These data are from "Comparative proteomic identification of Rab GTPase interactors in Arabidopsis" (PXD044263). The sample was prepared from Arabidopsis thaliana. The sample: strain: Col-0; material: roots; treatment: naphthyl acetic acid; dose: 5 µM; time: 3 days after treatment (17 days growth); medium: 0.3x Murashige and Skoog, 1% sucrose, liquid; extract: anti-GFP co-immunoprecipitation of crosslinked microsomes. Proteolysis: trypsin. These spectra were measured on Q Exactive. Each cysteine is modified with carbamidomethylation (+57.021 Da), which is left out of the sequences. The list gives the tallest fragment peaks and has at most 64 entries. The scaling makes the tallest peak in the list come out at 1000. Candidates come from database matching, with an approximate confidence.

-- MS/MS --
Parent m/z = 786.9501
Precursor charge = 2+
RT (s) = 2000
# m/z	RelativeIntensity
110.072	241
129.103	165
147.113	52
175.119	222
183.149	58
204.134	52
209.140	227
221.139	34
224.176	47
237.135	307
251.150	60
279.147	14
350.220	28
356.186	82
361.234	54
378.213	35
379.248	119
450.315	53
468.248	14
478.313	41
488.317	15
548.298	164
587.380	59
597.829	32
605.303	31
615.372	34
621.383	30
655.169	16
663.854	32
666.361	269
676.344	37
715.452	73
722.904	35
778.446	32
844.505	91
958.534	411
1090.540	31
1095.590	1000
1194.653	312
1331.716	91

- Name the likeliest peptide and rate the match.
  #1 KIHVHNEQVSLIR 0.99

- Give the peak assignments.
  175.119: y1, 488.317: y4, 587.380: y5, 715.452: y6, 958.534: y8, 1095.590: y9, 548.298: y9^2, 1194.653: y10, 597.829: y10^2, 1331.716: y11, 666.361: y11^2, 722.904: y12^2, 379.248: b3, 478.313: b4, 615.372: b5, 224.176: b2-H2O, 361.234: b3-H2O, 450.315: a4, 778.446: precursor-NH3^2, 209.140: int HV-CO, 237.135: int HV, 251.150: int IH, 350.220: int IHV, 110.072: Imm-H

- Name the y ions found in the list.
  y1, y4, y5, y6, y8, y9, y10, y11 and y12.

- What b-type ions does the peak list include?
  b3, b4 and b5.

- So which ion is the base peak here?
  The ion at m/z 1095.590 is y9, corresponding to the last 9 residues (HNEQVSLIR), charge 1+.

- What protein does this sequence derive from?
  AT5G66420 protein (At5g66420, Q9FJZ7), residues 326 to 338 (shared; other genes: 3).